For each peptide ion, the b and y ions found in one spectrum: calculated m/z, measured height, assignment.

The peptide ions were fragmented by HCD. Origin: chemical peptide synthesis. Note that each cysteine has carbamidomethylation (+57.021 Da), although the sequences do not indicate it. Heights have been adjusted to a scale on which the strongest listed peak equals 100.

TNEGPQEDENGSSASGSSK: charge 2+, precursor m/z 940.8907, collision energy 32
147.11 12 y(1)+
216.10 85 b(2)+
234.14 30 y(2)+
321.18 25 y(3)+
345.14 28 b(3)+
378.20 70 y(4)+
402.16 14 b(4)+
465.23 86 y(5)+
499.21 11 b(5)+
536.27 50 y(6)+
623.30 45 y(7)+
710.33 34 y(8)+
740.31 96 y(15)++
756.32 14 b(7)+
767.35 91 y(9)+
768.82 29 y(16)++
833.35 17 y(17)++
881.40 65 y(10)+
1010.44 47 y(11)+
1125.47 100 y(12)+
1254.51 79 y(13)+
1382.57 20 y(14)+
1479.62 43 y(15)+
1536.64 33 y(16)+

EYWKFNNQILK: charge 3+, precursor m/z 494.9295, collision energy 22
147.11 22 y(1)+
260.20 15 y(2)+
293.11 2 b(2)+
373.28 17 y(3)+
438.75 13 y(7)++
501.34 9 y(4)+
502.80 81 y(8)++
595.84 100 y(9)++
615.38 14 y(5)+
677.37 7 y(10)++
876.49 8 y(7)+

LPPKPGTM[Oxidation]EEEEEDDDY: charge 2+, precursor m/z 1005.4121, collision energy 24
182.08 4 y(1)+
211.14 25 b(2)+
297.11 7 y(2)+
308.20 2 b(3)+
412.14 3 y(3)+
436.29 17 b(4)+
527.16 6 y(4)+
590.37 1 b(6)+
613.29 2 b(11)++
656.20 9 y(5)+
677.81 5 b(12)++
691.41 2 b(7)+
742.33 17 b(13)++
785.25 7 y(6)+
799.85 28 b(14)++
838.45 3 b(8)+
857.36 45 b(15)++
900.34 30 y(15)++
914.29 6 y(7)+
914.88 100 b(16)++
948.87 100 y(16)++
967.49 6 b(9)+
1043.33 3 y(8)+
1096.53 8 b(10)+
1172.38 1 y(9)+
1225.58 8 b(11)+
1354.62 10 b(12)+
1483.66 5 b(13)+
1574.53 14 y(13)+
1598.69 2 b(14)+
1702.63 1 y(14)+
1799.68 13 y(15)+

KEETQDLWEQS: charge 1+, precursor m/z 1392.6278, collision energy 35
234.11 6 y(2)+
258.14 12 b(2)+
363.15 3 y(3)+
387.19 18 b(3)+
488.24 10 b(4)+
549.23 5 y(4)+
616.29 35 b(5)+
662.31 3 y(5)+
731.32 100 b(6)+
844.40 65 b(7)+
1030.48 45 b(8)+
1159.53 31 b(9)+
1287.59 13 b(10)+

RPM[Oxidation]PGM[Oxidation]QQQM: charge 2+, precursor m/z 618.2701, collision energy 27
150.06 11 y(1)+
254.16 36 b(2)+
278.12 33 y(2)+
351.66 6 b(6)++
401.20 84 b(3)+
406.18 7 y(3)+
415.69 19 b(7)++
479.72 76 b(8)++
498.25 4 b(4)+
543.74 93 b(9)++
555.27 11 b(5)+
702.31 42 b(6)+
830.36 53 b(7)+
835.34 26 y(7)+
958.42 100 b(8)+
982.38 5 y(8)+
1086.48 8 b(9)+

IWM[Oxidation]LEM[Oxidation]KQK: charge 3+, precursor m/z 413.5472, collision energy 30
147.11 42 y(1)+
275.17 19 y(2)+
275.65 4 y(4)++
300.17 16 b(2)+
396.72 15 y(6)++
403.27 19 y(3)+
447.21 21 b(3)+
470.24 65 y(7)++
550.30 32 y(4)+
563.28 100 y(8)++
679.34 40 y(5)+
792.43 77 y(6)+
939.46 20 y(7)+

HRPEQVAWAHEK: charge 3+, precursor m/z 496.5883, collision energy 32
147.11 16 y(1)+
147.59 2 b(2)++
260.63 11 b(4)++
276.16 16 y(2)+
294.17 17 b(2)+
324.66 100 b(5)++
335.67 6 y(5)++
371.19 7 y(6)++
374.20 53 b(6)++
409.72 36 b(7)++
413.21 27 y(3)+
484.25 31 y(4)+
502.76 14 b(8)++
520.26 16 b(4)+
538.28 29 b(9)++
597.80 6 y(10)++
606.80 11 b(10)++
648.32 58 b(5)+
670.33 50 y(5)+
671.33 23 b(11)++
675.85 10 y(11)++
741.37 55 y(6)+
747.39 14 b(6)+
818.43 26 b(7)+
840.44 13 y(7)+
1004.51 5 b(8)+
1075.54 19 b(9)+